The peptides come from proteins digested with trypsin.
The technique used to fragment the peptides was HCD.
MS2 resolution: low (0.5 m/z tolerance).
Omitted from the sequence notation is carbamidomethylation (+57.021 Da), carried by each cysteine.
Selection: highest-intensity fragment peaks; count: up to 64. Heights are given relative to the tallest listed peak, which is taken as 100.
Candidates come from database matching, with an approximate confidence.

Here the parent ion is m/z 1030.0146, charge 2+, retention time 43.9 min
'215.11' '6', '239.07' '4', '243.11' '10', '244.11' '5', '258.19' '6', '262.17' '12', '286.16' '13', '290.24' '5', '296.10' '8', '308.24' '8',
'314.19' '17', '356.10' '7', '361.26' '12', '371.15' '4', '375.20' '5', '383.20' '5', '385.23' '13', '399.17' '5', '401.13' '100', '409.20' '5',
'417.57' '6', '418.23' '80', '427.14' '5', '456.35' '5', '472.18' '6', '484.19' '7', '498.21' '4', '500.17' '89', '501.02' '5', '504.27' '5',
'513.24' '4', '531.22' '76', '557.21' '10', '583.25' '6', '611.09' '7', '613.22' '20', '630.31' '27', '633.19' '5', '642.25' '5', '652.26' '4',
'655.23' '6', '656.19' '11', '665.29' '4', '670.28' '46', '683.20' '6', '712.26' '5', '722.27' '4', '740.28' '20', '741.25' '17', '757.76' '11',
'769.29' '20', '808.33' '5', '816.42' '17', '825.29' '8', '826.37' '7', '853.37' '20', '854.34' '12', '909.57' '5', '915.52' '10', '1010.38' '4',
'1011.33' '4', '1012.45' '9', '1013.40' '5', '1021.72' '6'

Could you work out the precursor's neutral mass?
Multiplying (m/z − 1.00728) by 2 gives a neutral mass of 2058.015 Da.

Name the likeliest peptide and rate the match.
LEAMTHGIPVFTEEETVR
Chance of being right: 99%

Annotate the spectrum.
m/z 375.20: y3
m/z 504.27: y4
m/z 633.19: y5
m/z 1010.38: y8
m/z 757.76: y13++
m/z 243.11: b2
m/z 314.19: b3
m/z 683.20: b6
m/z 740.28: b7
m/z 853.37: b8
m/z 296.10: b3-H2O
m/z 427.14: b4-H2O
m/z 665.29: b6-H2O
m/z 722.27: b7-H2O
m/z 215.11: a2
m/z 286.16: a3
m/z 655.23: a6
m/z 712.26: a7
m/z 854.34: b8 M+1